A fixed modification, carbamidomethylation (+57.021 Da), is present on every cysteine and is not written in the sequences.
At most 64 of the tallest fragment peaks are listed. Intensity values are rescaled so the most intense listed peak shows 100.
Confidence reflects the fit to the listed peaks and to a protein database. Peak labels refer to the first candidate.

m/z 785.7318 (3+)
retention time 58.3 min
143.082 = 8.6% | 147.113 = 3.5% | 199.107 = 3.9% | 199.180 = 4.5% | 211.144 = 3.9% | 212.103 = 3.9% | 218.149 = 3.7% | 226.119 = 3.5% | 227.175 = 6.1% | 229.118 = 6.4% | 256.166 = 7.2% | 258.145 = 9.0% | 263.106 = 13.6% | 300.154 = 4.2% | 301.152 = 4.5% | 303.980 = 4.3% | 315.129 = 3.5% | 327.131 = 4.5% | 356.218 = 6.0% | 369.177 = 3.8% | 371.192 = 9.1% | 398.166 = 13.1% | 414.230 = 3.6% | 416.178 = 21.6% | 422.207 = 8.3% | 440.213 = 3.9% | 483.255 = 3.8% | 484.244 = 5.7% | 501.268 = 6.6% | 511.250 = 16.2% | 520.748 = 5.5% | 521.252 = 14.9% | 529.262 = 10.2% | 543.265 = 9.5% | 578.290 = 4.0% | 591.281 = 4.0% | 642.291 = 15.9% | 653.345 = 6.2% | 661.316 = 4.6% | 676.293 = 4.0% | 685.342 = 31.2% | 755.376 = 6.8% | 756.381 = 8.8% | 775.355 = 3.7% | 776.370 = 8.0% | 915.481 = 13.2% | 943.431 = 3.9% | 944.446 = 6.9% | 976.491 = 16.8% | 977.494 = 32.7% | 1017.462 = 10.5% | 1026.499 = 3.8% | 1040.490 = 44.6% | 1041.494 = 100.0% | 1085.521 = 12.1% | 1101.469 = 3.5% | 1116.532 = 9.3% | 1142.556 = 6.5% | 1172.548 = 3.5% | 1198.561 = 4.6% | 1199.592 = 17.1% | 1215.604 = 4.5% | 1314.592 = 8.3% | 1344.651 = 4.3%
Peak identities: 147.11: y1 | 218.15: y2 | 661.32: y6 | 1085.52: y10 | 543.27: y10^2 | 1172.55: y11 | 258.15: b3
Top hit: LGSTAPQILNTSSPAQQAENEAK - 0.90
Calculated mass: 2354.1714 Da; Matched intensity: 7%; Source protein: NSFL1 cofactor p47 (NSFL1C, Q3SZC4); Taxon: Bos taurus; Precursor neutral mass: 2354.174 Da
Another precursor seems to contribute: AALDGTPGMIGYGM(ox)AK (2+), giving 143.08: b2 | 256.17: b3 | 371.19: b4 | 422.21: y4 | 529.26: b6 | 642.29: y6 | 755.38: y7 | 943.43: y9 | 1040.49: y10 | 1198.56: y12

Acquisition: The analysed material came from Bos taurus. The sample: material: hypothalamic arcuate nucleus. The protease here was trypsin. Mass spectrometer Q Exactive HF, fragmentation HCD.